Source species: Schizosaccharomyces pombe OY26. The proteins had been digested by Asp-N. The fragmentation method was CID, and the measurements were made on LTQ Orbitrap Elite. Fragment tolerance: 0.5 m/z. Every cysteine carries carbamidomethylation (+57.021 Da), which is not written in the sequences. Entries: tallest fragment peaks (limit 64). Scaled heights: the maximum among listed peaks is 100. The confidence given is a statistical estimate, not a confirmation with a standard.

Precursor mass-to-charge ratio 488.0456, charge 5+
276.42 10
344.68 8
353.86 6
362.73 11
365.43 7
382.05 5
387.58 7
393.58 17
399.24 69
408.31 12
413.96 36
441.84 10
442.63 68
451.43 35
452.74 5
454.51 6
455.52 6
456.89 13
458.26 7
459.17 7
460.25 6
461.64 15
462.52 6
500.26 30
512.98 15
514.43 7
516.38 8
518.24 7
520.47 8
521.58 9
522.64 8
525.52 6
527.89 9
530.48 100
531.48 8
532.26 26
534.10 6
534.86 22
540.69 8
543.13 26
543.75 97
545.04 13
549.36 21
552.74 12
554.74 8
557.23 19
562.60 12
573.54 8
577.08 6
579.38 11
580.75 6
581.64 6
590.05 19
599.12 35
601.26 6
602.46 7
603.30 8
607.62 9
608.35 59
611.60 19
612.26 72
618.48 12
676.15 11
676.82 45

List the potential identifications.
DQRGQGRNFYESDGPGANLVKK
Certainty: 99%
Close rivals: none

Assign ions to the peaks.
[(601.26, "y5+"), (413.96, "y8++"), (543.75, "y11++"), (456.89, "b8++"), (530.48, "b9++"), (451.43, "b11+++")]

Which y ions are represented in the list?
y5, y8 and y11.

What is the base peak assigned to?
mz=530.48; ion=b9++; description=the first 9 residues (DQRGQGRNF), charge 2+